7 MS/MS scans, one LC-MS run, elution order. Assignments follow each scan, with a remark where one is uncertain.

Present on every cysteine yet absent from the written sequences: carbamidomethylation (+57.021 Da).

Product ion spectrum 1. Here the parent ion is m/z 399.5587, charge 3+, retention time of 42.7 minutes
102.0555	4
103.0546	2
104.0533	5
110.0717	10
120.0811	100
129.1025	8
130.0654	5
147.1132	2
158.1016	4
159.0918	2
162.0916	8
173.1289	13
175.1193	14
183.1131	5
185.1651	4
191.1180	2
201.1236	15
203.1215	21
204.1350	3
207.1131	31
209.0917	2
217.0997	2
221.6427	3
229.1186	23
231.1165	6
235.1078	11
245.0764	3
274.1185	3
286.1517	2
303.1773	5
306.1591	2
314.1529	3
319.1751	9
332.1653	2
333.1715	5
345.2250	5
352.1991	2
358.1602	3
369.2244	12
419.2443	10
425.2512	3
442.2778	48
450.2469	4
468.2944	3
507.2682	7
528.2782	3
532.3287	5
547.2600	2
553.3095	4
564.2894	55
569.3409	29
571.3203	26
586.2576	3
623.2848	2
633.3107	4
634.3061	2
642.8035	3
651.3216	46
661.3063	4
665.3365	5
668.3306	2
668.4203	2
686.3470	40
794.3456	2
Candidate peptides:
#1 LREEHILMR 90%
Explained intensity: 10%; Protein match: Inositol 1,4,5-triphosphate receptor associated 1 (Irag1, Q9WUX5); Position in protein: 440-448; Protein's organism: Mus musculus; Precursor neutral mass: 1195.654 Da
Annotation: 175.1193 y1, 306.1591 y2, 419.2443 y3, 532.3287 y4, 528.2782 b4, 665.3365 b5, 333.1715 b5++, 191.1180 b3-H2O++, 102.0555 imm. E, 104.0533 imm. M, 110.0717 imm. H
Another precursor seems to contribute: FSGGFGAR/2 at m/z 399.70, with 235.1078 b2, 303.1773 y3, 450.2469 y4, 507.2682 y5, 564.2894 y6, 651.3216 y7

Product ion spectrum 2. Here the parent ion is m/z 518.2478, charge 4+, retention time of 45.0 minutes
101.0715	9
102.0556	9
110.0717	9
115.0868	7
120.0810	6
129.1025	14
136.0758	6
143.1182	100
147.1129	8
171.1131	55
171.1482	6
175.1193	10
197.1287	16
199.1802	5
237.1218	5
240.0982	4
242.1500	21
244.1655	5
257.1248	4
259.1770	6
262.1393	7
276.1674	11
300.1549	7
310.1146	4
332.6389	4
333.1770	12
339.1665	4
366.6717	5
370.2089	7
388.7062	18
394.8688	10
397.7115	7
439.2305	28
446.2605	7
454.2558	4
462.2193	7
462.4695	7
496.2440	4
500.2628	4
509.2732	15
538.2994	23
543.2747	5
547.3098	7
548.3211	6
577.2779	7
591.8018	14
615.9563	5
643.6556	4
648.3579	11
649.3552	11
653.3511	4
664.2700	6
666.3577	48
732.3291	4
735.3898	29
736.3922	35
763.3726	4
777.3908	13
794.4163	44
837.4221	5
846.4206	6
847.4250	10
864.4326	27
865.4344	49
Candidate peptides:
#1 [Gln->pyro-Glu]-QLPAHDQDPSKCHELSPK 90%
Explained intensity: 14%; Protein match: Testin (Tes, P47226); Position in protein: 158-175; Protein's organism: Mus musculus; Precursor neutral mass: 2068.962 Da
Annotation: 147.1129 y1, 244.1655 y2, 543.2747 y9++, 591.8018 y10++, 394.8688 y10+++, 615.9563 y16+++, 462.2193 y16++++, 129.1025 y1-H2O, 257.1248 b5-NH3++, 197.1287 a2, 101.0715 imm. Q, 102.0556 imm. E, 110.0717 imm. H, 462.4695 y16++++ 13C

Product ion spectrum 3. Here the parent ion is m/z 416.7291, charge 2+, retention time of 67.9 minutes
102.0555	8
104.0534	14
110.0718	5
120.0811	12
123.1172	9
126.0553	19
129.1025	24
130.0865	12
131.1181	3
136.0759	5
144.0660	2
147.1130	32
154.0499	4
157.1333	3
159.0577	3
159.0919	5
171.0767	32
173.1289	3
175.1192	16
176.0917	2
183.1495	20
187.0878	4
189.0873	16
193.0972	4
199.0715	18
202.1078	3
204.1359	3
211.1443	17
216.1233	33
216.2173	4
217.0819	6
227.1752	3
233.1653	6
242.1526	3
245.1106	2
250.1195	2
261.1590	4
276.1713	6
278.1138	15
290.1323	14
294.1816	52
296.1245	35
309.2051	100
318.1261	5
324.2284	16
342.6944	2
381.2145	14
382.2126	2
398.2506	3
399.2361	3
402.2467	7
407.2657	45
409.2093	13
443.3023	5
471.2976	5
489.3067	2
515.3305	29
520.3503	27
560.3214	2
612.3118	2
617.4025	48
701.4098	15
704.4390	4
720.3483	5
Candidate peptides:
#1 TSEINLR 90%
Explained intensity: 15%; Protein match: Nesprin-1 (Syne1, Q6ZWR6); Position in protein: 1789-1795; Protein's organism: Mus musculus; Precursor neutral mass: 831.444 Da
Annotation: 175.1192 y1, 402.2467 y3, 515.3305 y4, 189.0873 b2, 318.1261 b3, 171.0767 b2-H2O, 290.1323 a3, 102.0555 imm. E
Another precursor seems to contribute: ESPLLFK/2 at m/z 417.24, with 147.1130 y1, 217.0819 b2, 294.1816 y2, 407.2657 y3, 520.3503 y4, 617.4025 y5, 704.4390 y6

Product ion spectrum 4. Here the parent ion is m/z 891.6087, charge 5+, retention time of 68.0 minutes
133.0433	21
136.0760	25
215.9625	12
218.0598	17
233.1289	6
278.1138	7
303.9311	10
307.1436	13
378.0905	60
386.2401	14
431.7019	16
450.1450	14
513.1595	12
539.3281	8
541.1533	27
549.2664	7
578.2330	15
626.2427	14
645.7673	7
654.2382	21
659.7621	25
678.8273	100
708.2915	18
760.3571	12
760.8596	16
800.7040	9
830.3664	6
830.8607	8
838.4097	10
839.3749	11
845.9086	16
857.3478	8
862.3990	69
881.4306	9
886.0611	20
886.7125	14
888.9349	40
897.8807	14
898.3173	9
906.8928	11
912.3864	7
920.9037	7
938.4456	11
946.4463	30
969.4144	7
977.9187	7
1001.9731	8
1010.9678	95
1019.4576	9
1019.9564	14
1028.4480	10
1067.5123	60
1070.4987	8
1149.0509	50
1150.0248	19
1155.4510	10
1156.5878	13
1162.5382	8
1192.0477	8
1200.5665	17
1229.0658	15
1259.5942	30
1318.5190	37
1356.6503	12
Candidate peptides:
#1 [Gln->pyro-Glu]-QIHM[Oxidation]VHKPDEDTDMYNTPYTYNAGLYNSPYSAQSHPAAK 40%
#2 [Gln->pyro-Glu]-QIHMVHKPDEDTDM[Oxidation]YNTPYTYNAGLYNSPYSAQSHPAAK 20%
Precursor neutral mass: 4453.007 Da
Annotation for the leading candidate: 386.2401 y4, 1156.5878 y11, 760.8596 y14++, 845.9086 y16++, 881.4306 y17++, 938.4456 y18++, 1070.4987 y20++, 1200.5665 y22++, 800.7040 y22+++, 1010.9678 y19-H2O++, 1192.0477 y22-NH3++, 1067.5123 b9-H2O, 136.0760 imm. Y
Another precursor seems to contribute: CGCYIEDTRYPPGGSVPTDEICK/3 at m/z 892.06, with 218.0598 b2, 307.1436 y2, 378.0905 b3, 541.1533 b4, 549.2664 y4, 654.2382 b5, 862.3990 y7, 1155.4510 b9, 1162.5382 y11, 1259.5942 y12, 1318.5190 b10, 1356.6503 y13

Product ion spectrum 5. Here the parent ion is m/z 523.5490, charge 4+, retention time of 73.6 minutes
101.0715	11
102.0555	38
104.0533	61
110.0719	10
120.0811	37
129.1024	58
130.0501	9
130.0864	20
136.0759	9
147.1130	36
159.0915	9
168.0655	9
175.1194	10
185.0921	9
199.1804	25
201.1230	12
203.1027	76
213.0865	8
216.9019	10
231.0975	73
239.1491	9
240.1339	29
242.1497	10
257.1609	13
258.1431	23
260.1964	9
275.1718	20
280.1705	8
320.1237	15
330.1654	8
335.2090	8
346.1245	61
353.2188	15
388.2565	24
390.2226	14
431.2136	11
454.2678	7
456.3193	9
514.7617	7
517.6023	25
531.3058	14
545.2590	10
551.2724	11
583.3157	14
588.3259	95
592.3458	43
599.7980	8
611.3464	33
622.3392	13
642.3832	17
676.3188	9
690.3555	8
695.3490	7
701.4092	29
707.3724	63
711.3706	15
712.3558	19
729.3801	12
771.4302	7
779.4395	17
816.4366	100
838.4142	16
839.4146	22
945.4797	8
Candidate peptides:
#1 LIKEGETVTEVIHGEPVIK 90%
Explained intensity: 21%; Protein match: Periostin (Postn, Q62009); Position in protein: 715-733; Protein's organism: Mus musculus; Precursor neutral mass: 2090.167 Da
Annotation: 147.1130 y1, 260.1964 y2, 456.3193 y4, 642.3832 y6, 779.4395 y7, 390.2226 y7++, 611.3464 y11++, 622.3392 y17+++, 771.4302 b7, 129.1024 y1-H2O, 130.0864 y1-NH3, 199.1804 a2, 102.0555 imm. E, 110.0719 imm. H
Another precursor seems to contribute: TEDIGGLWR/2 at m/z 523.77, with 175.1194 y1, 231.0975 b2, 346.1245 b3, 531.3058 y4, 588.3259 y5, 701.4092 y6, 816.4366 y7, 945.4797 y8

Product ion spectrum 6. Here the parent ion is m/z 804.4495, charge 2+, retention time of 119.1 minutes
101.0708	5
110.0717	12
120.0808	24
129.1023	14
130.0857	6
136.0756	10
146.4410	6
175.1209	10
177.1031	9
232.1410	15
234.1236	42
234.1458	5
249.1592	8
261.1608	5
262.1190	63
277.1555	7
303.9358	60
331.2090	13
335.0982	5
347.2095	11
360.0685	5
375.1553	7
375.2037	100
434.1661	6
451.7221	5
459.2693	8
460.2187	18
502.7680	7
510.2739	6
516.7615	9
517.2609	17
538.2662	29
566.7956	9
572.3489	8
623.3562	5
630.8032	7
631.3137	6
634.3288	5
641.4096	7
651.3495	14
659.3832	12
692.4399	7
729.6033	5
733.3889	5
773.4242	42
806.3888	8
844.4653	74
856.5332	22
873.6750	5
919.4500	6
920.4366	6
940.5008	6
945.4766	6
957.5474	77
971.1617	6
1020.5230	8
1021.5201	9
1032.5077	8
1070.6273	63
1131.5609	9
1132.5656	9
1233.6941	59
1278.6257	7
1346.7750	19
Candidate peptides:
#1 NFLYILANSLQVGR 99%
Explained intensity: 68%; Protein match: Collagen alpha-4(VI) chain (Col6a4, A2AX52); Position in protein: 53-66; Protein's organism: Mus musculus; Precursor neutral mass: 1606.884 Da
Annotation: 175.1209 y1, 232.1410 y2, 331.2090 y3, 459.2693 y4, 572.3489 y5, 659.3832 y6, 773.4242 y7, 844.4653 y8, 957.5474 y9, 1070.6273 y10, 1233.6941 y11, 1346.7750 y12, 262.1190 b2, 375.2037 b3, 538.2662 b4, 651.3495 b5, 634.3288 b5-NH3, 234.1236 a2, 347.2095 a3, 510.2739 a4, 623.3562 a5, 249.1592 int. LY-CO, 261.1608 int. FL, 277.1555 int. LY, 101.0708 imm. Q, 120.0808 imm. F, 136.0756 imm. Y

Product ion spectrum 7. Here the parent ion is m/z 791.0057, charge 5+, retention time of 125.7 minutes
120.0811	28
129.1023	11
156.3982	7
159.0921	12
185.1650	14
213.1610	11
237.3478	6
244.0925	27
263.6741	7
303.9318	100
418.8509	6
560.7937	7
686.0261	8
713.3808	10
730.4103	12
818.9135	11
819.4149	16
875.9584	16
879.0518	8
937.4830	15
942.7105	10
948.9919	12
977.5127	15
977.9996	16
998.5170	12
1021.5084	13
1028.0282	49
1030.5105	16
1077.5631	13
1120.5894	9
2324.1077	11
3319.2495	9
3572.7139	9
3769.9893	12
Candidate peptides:
#1 LVEWHQLDVSSFLDQVTGFLGEHGQLDGLSSSPPKK 90%
Explained intensity: 53%; Protein match: UBX domain-containing protein 7 (Ubxn7, Q6P5G6); Position in protein: 217-252; Protein's organism: Mus musculus; Precursor neutral mass: 3949.992 Da
Annotation: 730.4103 y7, 818.9135 y16++, 977.5127 y19++, 1077.5631 y21++, 213.1610 b2, 1021.5084 b8, 1120.5894 b9, 560.7937 b9++, 948.9919 b16++, 1028.0282 b18++, 129.1023 y1-H2O, 713.3808 y7-NH3, 998.5170 y10-NH3, 185.1650 a2, 244.0925 int. DQ, 120.0811 imm. F, 159.0921 imm. W, 819.4149 y16++ 13C

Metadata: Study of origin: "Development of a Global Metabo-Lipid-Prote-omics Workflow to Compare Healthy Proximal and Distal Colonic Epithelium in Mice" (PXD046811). The sample derives from Mus musculus. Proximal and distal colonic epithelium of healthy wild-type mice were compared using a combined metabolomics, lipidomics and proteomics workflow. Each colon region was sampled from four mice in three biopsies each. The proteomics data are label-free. Sample conditions: genotype: wild type; health: healthy. Proteolysis: trypsin. Instrument = Q Exactive HF-X; fragmentation = HCD.